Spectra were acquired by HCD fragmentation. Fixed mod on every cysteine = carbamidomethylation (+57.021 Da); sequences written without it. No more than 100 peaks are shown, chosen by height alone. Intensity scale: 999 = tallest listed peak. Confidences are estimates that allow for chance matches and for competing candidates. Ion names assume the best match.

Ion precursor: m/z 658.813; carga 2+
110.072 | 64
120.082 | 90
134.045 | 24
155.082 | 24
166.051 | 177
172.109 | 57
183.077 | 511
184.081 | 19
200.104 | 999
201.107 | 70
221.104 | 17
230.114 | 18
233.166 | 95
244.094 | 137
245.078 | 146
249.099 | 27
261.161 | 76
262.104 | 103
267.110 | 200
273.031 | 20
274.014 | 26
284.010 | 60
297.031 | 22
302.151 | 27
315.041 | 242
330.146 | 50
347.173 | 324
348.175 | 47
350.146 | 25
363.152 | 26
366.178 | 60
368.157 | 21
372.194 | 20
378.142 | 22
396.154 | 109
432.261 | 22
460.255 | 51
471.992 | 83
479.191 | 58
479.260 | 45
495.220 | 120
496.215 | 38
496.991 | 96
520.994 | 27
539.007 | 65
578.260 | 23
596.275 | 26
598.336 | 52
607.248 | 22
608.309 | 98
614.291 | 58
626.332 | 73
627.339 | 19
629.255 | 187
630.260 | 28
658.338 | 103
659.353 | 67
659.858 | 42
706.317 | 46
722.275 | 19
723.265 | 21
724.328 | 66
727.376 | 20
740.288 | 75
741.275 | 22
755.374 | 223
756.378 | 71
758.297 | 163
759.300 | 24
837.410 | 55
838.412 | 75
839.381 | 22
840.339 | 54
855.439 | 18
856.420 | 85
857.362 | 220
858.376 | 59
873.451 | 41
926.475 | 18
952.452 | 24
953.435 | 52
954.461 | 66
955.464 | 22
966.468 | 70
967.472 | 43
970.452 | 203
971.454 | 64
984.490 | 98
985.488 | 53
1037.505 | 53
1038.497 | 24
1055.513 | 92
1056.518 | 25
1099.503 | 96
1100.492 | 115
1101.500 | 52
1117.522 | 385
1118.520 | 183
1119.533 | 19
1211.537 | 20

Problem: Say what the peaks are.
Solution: 200.10 -> b2 | 183.08 -> b2-NH3 | 1117.52 -> y9 | 347.17 -> b3 | 857.36 -> y7 | 970.45 -> y8 | 267.11 -> int EH | 629.26 -> y5 | 1118.52 -> y9 isotope | 758.30 -> y6 | 245.08 -> y2-NH3 | 244.09 -> y2-H2O | 495.22 -> int VEHE | 1100.49 -> y9-NH3 | 396.15 -> int EHE | 262.10 -> y2 | 1099.50 -> y9-H2O | 233.17 -> int FL-CO | 1055.51 -> b9 | 120.08 -> immonium F | 261.16 -> int FL | 740.29 -> y6-H2O | 201.11 -> b2 isotope | 971.45 -> y8 isotope | 110.07 -> immonium H | 366.18 -> int VEH | 614.29 -> y10-H2O++ | 172.11 -> a2 | 840.34 -> y7-NH3 | 1037.51 -> b9-H2O | 1101.50 -> y9-NH3 isotope | 460.26 -> b4 | 330.15 -> b3-NH3 | 348.18 -> b3 isotope | 479.26 -> int LVEH | 496.22 -> int HETQ | 630.26 -> y5 isotope | 249.10 -> int EH-H2O | 363.15 -> y3 | 350.15 -> int HET-H2O | 1056.52 -> b9 isotope | 759.30 -> y6 isotope | 134.05 -> y1 | 432.26 -> a4 | 741.28 -> y6-NH3 | 378.14 -> int EHE-H2O | 368.16 -> int HET | 1119.53 -> y9 2nd isotope | 184.08 -> b2-NH3 isotope | 230.11 -> int TQ

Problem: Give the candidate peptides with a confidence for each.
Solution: AQFLVEHETQD
Match confidence: almost certain
Competing matches: n/a

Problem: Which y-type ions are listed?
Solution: y1, y2, y3, y5, y6, y7, y8 and y9.

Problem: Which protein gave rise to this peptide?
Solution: Protein tyrosine phosphatase domain-containing protein 1 (PTPDC1, A2A3K4), residues 557 to 567.